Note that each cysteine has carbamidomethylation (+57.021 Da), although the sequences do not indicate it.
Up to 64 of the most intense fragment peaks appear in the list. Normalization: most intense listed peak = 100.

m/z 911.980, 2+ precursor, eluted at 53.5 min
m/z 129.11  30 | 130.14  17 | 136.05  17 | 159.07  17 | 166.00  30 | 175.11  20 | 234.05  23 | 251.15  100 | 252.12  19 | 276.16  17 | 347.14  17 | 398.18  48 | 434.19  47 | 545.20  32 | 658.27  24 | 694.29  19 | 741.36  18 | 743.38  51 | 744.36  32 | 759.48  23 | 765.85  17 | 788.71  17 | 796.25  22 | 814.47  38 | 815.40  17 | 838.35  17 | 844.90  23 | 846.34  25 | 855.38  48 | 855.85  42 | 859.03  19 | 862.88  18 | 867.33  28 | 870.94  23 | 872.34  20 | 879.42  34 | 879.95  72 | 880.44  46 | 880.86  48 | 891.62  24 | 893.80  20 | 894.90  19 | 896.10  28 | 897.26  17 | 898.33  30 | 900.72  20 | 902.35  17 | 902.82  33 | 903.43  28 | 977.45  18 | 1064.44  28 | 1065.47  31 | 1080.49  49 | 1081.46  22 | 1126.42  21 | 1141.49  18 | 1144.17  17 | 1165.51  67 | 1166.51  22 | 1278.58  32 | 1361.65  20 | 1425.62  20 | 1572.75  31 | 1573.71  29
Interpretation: IHFM[+15.9949]LTSYAPVISAEK
Estimated confidence: 0.99
Mods: oxidation on M4; Elemental formula: C84H131N19O24S; Theoretical neutral mass: 1821.9335 Da; Share of listed intensity explained: 53%; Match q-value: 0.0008; Neutral mass: 1821.945 Da; Residues the ladder does not order: P10-I12, E15-K16
Labelled peaks: y1-18 = 129.11 | Imm-Y = 136.05 | b2-17 = 234.05 | b2 = 251.15 | y2 = 276.16 | y3 = 347.14 | b3 = 398.18 | y4 = 434.19 | b4 = 545.20 | b5 = 658.27 | b6-18 = 741.36 | y7 = 743.38 | y7+i = 744.36 | b6 = 759.48 | y8 = 814.47 | y8+i = 815.40 | b7 = 846.34 | y15^2 = 855.38 | precursor-18^2 = 902.82 | y9 = 977.45 | y10 = 1064.44 | b9 = 1080.49 | b9+i = 1081.46 | y11 = 1165.51 | y11+i = 1166.51 | y12 = 1278.58 | a12 = 1361.65 | y13 = 1425.62 | y14 = 1572.75 | y14+i = 1573.71

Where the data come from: The sample: organism: marine plankton community; material: filtered near-surface seawater particles. Proteolytic enzyme: trypsin. Spectra from Orbitrap Fusion. The fragment scans are low resolution (about ±0.5 m/z).